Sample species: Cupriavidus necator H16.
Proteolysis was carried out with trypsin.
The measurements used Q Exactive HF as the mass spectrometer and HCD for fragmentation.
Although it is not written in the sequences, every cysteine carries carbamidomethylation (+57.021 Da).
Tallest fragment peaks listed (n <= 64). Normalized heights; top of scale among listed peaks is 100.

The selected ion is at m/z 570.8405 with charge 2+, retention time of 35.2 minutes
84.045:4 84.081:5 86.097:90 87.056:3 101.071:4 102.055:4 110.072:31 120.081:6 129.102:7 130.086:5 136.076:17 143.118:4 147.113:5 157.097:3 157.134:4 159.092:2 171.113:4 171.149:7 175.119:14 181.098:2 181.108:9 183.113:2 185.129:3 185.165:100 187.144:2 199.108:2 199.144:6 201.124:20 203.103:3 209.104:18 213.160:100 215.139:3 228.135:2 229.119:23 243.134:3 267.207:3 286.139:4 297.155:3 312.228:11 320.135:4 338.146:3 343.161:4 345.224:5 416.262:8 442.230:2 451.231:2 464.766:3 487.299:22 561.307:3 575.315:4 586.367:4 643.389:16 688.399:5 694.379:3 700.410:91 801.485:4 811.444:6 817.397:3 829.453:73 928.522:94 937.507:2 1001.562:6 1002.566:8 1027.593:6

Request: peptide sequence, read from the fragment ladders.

The precursor's neutral mass is 1139.666 Da, given m/z 570.8405 and charge 2+.

y series, read from the C-terminus, beginning at water plus a proton (19.018):
y1 175.119: +156.101 = R
y3 345.224: +170.105 = a gap that may be A + V, or G + L/I (this step gives no order)
y4 416.262: +71.038 = A
y5 487.299: +71.037 = A
y6 586.367: +99.068 = V
y7 643.389: +57.022 = G
y8 700.410: +57.021 = G
y9 829.453: +129.043 = E
y10 928.522: +99.069 = V
y11 1027.593: +99.071 = V
Last y -> MH+ (whole peptide): 113.08 = L/I

Series: b; read from: N-terminus; start: a proton (1.007):
b2 213.160: +212.153 = a gap that may be L/I + V (this step gives no order)
b3 312.228: +99.068 = V

Putting the steps together: LVVEGGVAA[gap 170.105]R. This is not a full sequence. L is written for L/I.

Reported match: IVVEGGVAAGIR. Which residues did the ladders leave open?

170.105 = GI (calculated 170.106)
The whole peptide comes to 1139.666 Da, against 1139.666 measured.

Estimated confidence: 0.99
Assigned peaks: immonium E-H2O at 84.045 | immonium L/I at 86.097 | immonium E at 102.055 | GV-CO internal at 129.102 | VA-CO internal at 143.118 | GV internal at 157.097 | VA internal at 171.113 | VV-CO internal at 171.149 | y1 at 175.119 | a2 at 185.165 | VV internal at 199.144 | VE-CO internal at 201.124 | b2 at 213.160 | GVA internal at 228.135 | VE internal at 229.119 | VEG internal at 286.139 | b3 at 312.228 | VEGG internal at 343.161 | y3 at 345.224 | y4 at 416.262 | y10^2 at 464.766 | y5 at 487.299 | y6 at 586.367 | y7 at 643.389 | y8 at 700.410 | y9-H2O at 811.444 | y9 at 829.453 | y10 at 928.522 | y11 at 1027.593